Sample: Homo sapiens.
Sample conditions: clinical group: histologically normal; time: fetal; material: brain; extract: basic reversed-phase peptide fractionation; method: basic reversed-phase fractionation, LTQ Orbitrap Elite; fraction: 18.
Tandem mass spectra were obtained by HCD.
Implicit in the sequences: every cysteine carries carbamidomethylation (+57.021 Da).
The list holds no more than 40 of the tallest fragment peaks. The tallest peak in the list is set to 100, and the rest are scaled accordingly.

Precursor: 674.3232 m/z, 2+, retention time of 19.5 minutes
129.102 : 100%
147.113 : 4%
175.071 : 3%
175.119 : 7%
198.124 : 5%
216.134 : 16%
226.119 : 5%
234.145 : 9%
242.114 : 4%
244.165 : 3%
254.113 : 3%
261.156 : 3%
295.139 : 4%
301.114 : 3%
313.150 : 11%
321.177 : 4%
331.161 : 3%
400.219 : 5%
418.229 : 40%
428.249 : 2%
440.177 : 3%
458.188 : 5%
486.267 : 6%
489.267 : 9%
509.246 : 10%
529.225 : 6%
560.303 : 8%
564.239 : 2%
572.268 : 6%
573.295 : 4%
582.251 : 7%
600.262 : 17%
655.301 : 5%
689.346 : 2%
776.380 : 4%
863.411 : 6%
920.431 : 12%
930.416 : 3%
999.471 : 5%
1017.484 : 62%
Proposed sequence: DSKPGSSEAAPSSK - 99%
Formula: C54H90N16O24 | Monoisotopic mass: 1346.6314 Da | Mass error: +0.3 ppm | Intensity explained: 82% | Backbone bonds with an ion: 12 of 13 | Source protein: Brain acid soluble protein 1 (BASP1, P80723) | Organism: Homo sapiens | Order taken from the database: D1-S2
Matched peaks: y(1)-H2O = 129.102, y(1) = 147.113, a(2) = 175.071, y(2)-H2O = 216.134, y(2) = 234.145, PGS internal = 242.114, b(3)-H2O = 313.150, y(3) = 321.177, b(3) = 331.161, y(4)-H2O = 400.219, y(4) = 418.229, PGSSE internal = 458.188, y(5) = 489.267, y(11) 2+ = 509.246, PGSSEA internal = 529.225, y(6) = 560.303, b(6) = 572.268, y(12) 2+ = 573.295, y(7) = 689.346, y(8) = 776.380, y(9) = 863.411, y(10) = 920.431, b(10) = 930.416, y(11)-H2O = 999.471, y(11) = 1017.484